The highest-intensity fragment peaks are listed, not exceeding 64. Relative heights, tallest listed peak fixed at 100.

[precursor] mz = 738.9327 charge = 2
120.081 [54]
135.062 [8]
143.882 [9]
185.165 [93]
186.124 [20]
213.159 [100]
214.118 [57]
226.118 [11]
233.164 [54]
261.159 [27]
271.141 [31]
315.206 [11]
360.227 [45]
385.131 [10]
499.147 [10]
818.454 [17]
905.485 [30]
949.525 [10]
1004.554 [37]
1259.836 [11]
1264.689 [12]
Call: IVFIVSPQWFIK
Assignment confidence: probable, 90%
Other candidates: nothing close
Mods: none
Elemental formula: C76H113N15O15
Precursor error: -2.2 ppm
Protein: Protein DltD (dltD, P39578)
Peak labels:
- 120.081: F immonium
- 185.165: a2
- 213.159: b2
- 226.118: int. PQ
- 233.164: int. FI-CO
- 261.159: int. FI
- 360.227: b3
- 818.454: y6
- 905.485: y7
- 1004.554: y8

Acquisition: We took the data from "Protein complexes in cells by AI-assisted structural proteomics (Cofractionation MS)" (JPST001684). The sample is from Bacillus subtilis subsp. subtilis str. 168. Conditions of this sample: strain: 168. Protease for the digest: trypsin. The data come from Q Exactive.